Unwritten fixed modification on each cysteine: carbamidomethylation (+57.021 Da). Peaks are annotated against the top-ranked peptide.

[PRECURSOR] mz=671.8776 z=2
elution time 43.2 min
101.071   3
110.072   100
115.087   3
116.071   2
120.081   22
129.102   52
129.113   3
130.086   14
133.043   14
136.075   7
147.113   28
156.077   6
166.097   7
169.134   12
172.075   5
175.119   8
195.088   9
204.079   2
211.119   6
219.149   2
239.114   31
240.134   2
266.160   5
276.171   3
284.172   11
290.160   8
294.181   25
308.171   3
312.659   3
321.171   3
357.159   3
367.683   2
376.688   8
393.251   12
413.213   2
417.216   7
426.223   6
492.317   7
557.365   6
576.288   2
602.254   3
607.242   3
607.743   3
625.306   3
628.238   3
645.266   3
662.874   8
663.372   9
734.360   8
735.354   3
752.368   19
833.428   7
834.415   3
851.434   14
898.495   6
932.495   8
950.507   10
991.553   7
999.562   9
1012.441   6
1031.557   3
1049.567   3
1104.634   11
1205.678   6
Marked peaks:
mz,ion
101.071,immonium Q
110.072,immonium H
120.081,immonium F
129.102,y1-H2O
130.086,y1-NH3
147.113,y1
211.119,a2
239.114,b2
276.171,y2-H2O
294.181,y2
312.659,b6²⁺
367.683,b7-H2O²⁺
376.688,b7²⁺
393.251,y3
417.216,b8-H2O²⁺
426.223,b8²⁺
492.317,y4
662.874,p-H2O²⁺
663.372,p-NH3²⁺
734.360,b7-H2O
752.368,b7
833.428,b8-H2O
834.415,b8-NH3
851.434,b8
932.495,b9-H2O
950.507,b9
991.553,y9
1031.557,b10-H2O
1049.567,b10
1104.634,y10
1205.678,y11
Interpretation: HTLTGNQVVVFK (secure, 99%)
Theoretical neutral mass: 1341.7405 Da; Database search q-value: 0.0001; From protein: C1q domain-containing protein (DPMN_192645, A0A9D4B8K0); Location: 147-158; Observed mass: 1341.741 Da; Residues the ladder does not order: T4-N6

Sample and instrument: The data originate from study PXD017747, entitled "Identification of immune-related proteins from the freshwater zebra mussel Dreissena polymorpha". The biological material was derived from Dreissena polymorpha. Protease used: trypsin. MS/MS acquired on Q Exactive HF.